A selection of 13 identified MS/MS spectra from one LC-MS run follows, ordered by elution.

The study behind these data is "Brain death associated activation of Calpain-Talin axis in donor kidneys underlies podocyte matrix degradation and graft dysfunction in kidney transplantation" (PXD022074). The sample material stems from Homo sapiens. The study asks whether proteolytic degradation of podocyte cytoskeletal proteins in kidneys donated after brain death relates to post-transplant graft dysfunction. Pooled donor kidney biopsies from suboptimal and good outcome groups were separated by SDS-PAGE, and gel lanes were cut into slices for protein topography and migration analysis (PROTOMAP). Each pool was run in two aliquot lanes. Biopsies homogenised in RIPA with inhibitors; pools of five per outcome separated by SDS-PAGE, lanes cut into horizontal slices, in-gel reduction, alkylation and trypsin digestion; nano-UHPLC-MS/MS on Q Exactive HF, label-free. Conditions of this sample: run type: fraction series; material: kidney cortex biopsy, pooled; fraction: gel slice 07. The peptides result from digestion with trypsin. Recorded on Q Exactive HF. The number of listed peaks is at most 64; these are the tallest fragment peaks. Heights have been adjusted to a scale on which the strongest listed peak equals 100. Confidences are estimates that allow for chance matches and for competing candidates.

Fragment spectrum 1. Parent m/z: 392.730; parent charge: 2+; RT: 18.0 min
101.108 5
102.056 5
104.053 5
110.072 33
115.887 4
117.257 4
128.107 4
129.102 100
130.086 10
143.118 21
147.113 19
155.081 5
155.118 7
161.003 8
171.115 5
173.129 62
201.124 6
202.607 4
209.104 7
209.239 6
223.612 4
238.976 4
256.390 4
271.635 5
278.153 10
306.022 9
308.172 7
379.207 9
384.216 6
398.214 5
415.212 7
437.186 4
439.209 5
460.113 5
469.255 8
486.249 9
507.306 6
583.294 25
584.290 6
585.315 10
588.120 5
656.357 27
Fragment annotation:
y1-H2O 129.102
H immonium 110.072
y6 656.357
y1 147.113
y1-NH3 130.086
y2 278.153
y5 585.315
AVAH internal 379.207
y4 486.249
y3 415.212
VAH internal 308.172
b5 507.306
p-NH3++ 384.216
M immonium 104.053
a1 101.108
VAHM internal 439.209
Ranking: {"KAVAHMK": 0.99}
Bond coverage: 6 of 6

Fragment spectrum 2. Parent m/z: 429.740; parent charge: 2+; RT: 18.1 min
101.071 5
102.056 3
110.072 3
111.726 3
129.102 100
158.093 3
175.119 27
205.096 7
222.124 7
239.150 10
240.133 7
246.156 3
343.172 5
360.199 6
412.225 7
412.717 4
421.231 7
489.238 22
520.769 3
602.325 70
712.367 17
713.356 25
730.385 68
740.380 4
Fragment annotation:
y5 602.325
y6 730.385
y1 175.119
y6-NH3 713.356
y4 489.238
y6-H2O 712.367
b2-H2O 239.150
b2-NH3 240.133
p-NH3++ 421.231
y3 360.199
Q immonium 101.071
y3-NH3 343.172
E immonium 102.056
y1-NH3 158.093
y2 246.156
Ranking: {"KQIENAR": 0.90}
Bond coverage: 6 of 6

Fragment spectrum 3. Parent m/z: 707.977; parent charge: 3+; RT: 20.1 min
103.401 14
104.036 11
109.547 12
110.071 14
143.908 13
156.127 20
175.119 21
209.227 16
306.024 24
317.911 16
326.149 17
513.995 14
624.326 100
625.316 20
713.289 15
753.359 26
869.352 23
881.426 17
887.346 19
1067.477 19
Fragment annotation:
y5 624.326
y6 753.359
b10-H2O 869.352
y1 175.119
y9 1067.477
b10 887.346
y7 881.426
b3 326.149
b8 713.289
H immonium 110.071
Ranking: {"STHTDGGGSSPAGEQEPSQHR": 0.90}
Bond coverage: 8 of 20

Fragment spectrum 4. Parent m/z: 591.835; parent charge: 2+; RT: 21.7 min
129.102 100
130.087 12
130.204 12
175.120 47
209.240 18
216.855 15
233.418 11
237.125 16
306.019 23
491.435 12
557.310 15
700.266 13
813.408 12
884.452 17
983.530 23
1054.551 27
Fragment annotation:
y1 175.120
y10 1054.551
y9 983.530
y8 884.452
y5 557.310
y7 813.408
Ranking: {"KAVAQQPEGVR": 0.99}
Bond coverage: 6 of 10

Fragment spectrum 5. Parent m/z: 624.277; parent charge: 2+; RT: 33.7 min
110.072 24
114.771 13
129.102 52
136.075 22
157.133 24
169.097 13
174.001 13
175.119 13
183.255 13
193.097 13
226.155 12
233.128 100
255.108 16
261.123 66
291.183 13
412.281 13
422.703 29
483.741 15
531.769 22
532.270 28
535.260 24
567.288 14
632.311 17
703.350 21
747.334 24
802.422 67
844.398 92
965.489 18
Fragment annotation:
y7 844.398
y7++ 422.703
y4 535.260
y6 747.334
y1 175.119
Ranking: {"MGGSAPPDSSWR": 0.90}
Bond coverage: 4 of 11

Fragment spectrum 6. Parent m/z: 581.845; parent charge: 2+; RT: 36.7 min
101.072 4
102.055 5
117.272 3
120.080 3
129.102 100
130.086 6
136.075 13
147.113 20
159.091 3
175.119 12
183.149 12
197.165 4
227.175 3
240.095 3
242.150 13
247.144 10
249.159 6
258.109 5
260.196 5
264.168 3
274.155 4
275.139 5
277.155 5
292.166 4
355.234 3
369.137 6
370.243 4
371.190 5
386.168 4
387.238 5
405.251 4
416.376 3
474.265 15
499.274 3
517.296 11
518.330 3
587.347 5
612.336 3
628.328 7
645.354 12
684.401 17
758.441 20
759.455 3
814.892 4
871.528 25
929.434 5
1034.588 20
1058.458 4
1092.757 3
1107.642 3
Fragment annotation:
y1-H2O 129.102
y7 871.528
y1 147.113
y6 758.441
y8 1034.588
Y immonium 136.075
y5 645.354
y4 517.296
y5-NH3 628.328
y1-NH3 130.086
E immonium 102.055
LQE internal 371.190
b3-H2O 387.238
y2 260.196
b2-NH3 275.139
Q immonium 101.072
b2 292.166
y3-H2O 370.243
b3 405.251
QEQ internal 386.168
b2-H2O 274.155
b4 518.330
LLQ internal 355.234
a2 264.168
Ranking: {"KYLLQEQLK": 0.99}
Bond coverage: 7 of 8
Probably co-isolated: LGTEREGGEEPLGIER [z=3] - y1 175.119, y4 474.265, y5 587.347, y6 684.401, b9 929.434

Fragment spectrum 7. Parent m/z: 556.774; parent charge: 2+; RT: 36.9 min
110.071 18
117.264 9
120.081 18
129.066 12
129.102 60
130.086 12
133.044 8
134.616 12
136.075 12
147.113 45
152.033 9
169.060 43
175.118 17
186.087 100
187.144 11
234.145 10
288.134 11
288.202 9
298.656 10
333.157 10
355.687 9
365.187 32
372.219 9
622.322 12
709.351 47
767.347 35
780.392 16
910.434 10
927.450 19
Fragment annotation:
b2 186.087
y1-H2O 129.102
y7 709.351
y1 147.113
b2-NH3 169.060
y3 365.187
y9 927.450
F immonium 120.081
y8 780.392
y6 622.322
y1-NH3 130.086
y9-NH3 910.434
b3 333.157
Ranking: {"GQFASSGLSMK": 0.99}
Bond coverage: 6 of 10

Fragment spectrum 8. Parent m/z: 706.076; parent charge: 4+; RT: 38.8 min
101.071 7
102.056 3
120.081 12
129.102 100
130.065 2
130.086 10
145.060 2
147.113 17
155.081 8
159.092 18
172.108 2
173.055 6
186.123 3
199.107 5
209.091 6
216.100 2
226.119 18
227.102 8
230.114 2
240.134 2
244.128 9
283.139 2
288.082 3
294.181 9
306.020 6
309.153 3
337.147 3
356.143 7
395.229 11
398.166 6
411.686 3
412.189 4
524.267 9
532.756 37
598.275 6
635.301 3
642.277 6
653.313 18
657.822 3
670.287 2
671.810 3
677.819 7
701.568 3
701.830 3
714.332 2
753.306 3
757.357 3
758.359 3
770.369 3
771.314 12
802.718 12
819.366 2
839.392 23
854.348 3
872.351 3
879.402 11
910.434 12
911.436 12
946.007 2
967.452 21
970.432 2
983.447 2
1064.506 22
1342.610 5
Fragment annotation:
y1-H2O 129.102
y9++ 532.756
y6 839.392
y9 1064.506
y8 967.452
PGA internal 226.119
y5 653.313
W immonium 159.092
y1 147.113
b7 771.314
y16++ 911.436
y21+++ 802.718
F immonium 120.081
y7 910.434
y3 395.229
b16++ 879.402
y1-NH3 130.086
y4 524.267
y2 294.181
DK internal 244.128
PE internal 227.102
PG internal 155.081
PEE internal 356.143
Q immonium 101.071
b2 173.055
b4-H2O 398.166
PE-H2O internal 209.091
b6 642.277
PE-CO internal 199.107
y6-NH3++ isotope 412.189
y6-NH3++ 411.686
b3 288.082
y5-H2O 635.301
GK internal 186.123
b8-H2O 854.348
b7-H2O 753.306
p-H2O++++ 701.568
b14++ 757.357
E immonium 102.056
TQ internal 230.114
PGAWEE internal 670.287
b19-NH3++ 983.447
a2 145.060
Ranking: {"DGDKPEETQGKAEKDEPGAWEETFK": 0.99}
Bond coverage: 16 of 24

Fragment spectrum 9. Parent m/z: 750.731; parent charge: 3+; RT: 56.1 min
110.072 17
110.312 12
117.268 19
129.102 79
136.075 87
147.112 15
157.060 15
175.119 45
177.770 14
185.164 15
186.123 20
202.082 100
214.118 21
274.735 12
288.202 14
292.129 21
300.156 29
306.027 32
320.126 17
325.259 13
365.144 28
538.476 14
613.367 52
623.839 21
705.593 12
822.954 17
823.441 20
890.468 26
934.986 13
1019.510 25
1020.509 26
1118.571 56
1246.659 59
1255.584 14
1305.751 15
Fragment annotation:
b2 202.082
Y immonium 136.075
y10 1246.659
y9 1118.571
y5 613.367
y1 175.119
LGE internal 300.156
b3 365.144
y7 890.468
y8 isotope 1020.509
y8 1019.510
y10++ 623.839
YQ internal 292.129
y14++ 822.954
y2 288.202
Ranking: {"SNYQLGELVKVENYPEVIR": 0.99}
Bond coverage: 10 of 18

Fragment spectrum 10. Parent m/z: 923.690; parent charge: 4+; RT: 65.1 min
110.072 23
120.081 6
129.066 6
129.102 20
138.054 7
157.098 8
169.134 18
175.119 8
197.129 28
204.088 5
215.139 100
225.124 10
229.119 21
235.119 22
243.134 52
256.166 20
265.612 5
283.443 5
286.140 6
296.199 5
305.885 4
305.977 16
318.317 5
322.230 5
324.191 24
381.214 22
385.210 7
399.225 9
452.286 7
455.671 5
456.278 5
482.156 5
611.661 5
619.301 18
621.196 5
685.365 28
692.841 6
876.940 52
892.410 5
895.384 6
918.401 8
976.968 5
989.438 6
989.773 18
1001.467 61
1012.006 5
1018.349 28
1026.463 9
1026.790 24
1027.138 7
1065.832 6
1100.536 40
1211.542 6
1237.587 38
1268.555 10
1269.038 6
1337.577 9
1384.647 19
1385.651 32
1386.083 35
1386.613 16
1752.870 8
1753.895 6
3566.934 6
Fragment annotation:
a2 215.139
y8 1001.467
b2 243.134
y15++ 876.940
y9 1100.536
y10 1237.587
PV internal 197.129
y5 685.365
b3-H2O 324.191
H immonium 110.072
b4-H2O 381.214
PH internal 235.119
VE internal 229.119
VGV internal 256.166
VG-CO internal 129.102
y11 1384.647
y10++ 619.301
PV-CO internal 169.134
y25+++ isotope 989.773
y21++ 1268.555
b2-H2O 225.124
b4 399.225
VG internal 157.098
y15 1752.870
y1 175.119
GVVE internal 385.210
F immonium 120.081
y25+++ 989.438
y11++ 692.841
Ranking: {"EIVGVVEPVPHDETYC(+57.02)DPASLFHVSNDYSFIR": 0.90}
Bond coverage: 11 of 31

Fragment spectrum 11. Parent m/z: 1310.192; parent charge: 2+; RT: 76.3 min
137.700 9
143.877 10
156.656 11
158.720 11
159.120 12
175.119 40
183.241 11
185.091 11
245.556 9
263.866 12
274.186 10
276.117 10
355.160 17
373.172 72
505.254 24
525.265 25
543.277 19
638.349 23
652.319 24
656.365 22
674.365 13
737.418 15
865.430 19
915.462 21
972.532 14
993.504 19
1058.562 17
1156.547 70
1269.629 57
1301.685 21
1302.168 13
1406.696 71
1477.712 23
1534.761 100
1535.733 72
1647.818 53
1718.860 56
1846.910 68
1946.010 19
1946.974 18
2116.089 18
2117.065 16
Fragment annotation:
y13 1534.761
b4-H2O 373.172
y11 1406.696
y9 1156.547
y16 1846.910
y10 1269.629
y15 1718.860
y14 1647.818
y1 175.119
y5 652.319
y4 505.254
y12 1477.712
b7-H2O 656.365
y16-NH3++ 915.462
p-NH3++ 1301.685
y7 865.430
y8 993.504
b6-H2O 543.277
y17 1946.010
y19 2116.089
y19++ 1058.562
b10 972.532
b7 674.365
y2 274.186
Ranking: {"STTTIGLVQALGAHLYQNVFAC(+57.02)VR": 0.99}
Bond coverage: 16 of 23

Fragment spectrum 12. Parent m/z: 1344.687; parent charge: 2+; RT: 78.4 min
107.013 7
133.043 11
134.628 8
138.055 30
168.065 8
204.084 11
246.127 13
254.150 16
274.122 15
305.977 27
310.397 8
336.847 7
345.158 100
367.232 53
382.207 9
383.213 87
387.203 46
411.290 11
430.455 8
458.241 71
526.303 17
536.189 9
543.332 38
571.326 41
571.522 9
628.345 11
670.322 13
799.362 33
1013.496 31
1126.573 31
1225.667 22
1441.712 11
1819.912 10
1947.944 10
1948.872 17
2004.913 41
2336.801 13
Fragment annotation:
b3 345.158
y3 383.213
b4 458.241
LC(+57.02)L internal 387.203
b5 571.326
a5 543.332
y7 799.362
y9 1013.496
y10 1126.573
y11 1225.667
LC(+57.02) internal 274.122
y6 670.322
LC(+57.02)-CO internal 246.127
C(cam) immonium 133.043
y13 1441.712
y17 1947.944
Ranking: {"ALC(+57.02)LLLGPDFFTDVITIETADHAR": 0.90}
Bond coverage: 11 of 23

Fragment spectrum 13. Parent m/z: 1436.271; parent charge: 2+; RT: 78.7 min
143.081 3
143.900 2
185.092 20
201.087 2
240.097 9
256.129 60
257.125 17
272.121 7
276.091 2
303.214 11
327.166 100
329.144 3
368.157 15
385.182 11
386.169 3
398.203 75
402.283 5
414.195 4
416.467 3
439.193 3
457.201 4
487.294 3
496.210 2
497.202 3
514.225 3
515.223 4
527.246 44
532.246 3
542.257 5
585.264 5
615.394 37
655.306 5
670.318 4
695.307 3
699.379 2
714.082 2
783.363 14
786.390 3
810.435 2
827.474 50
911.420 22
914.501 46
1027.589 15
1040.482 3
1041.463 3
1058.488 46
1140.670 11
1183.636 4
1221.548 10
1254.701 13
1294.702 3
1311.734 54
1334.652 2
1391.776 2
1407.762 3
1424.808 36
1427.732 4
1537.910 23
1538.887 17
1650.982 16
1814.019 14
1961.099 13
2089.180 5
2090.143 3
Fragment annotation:
b4 327.166
b5 398.203
b3 256.129
y12 1311.734
y7 827.474
y8 914.501
b10 1058.488
b6 527.246
y5 615.394
y13 1424.808
y14 1537.910
b9 911.420
b2 185.092
QQ internal 257.125
y15 1650.982
y9 1027.589
EQQ-H2O internal 368.157
b8 783.363
y17 1961.099
y11 1254.701
QQQ internal 385.182
y10 1140.670
y2 303.214
b11 1221.548
b7 655.306
y3 402.283
y18 2089.180
AEQQ internal 457.201
y12-NH3 1294.702
b10-H2O 1040.482
EQQ internal 386.169
AA internal 143.081
EQQQ internal 514.225
b10-NH3 1041.463
AEQ internal 329.144
QFY internal 439.193
y7-NH3 810.435
b12 1334.652
AE internal 201.087
Ranking: {"(+42.01)-AAAAAEQQQFYLLLGNLLSPDNVVRK": 0.99}
Bond coverage: 21 of 25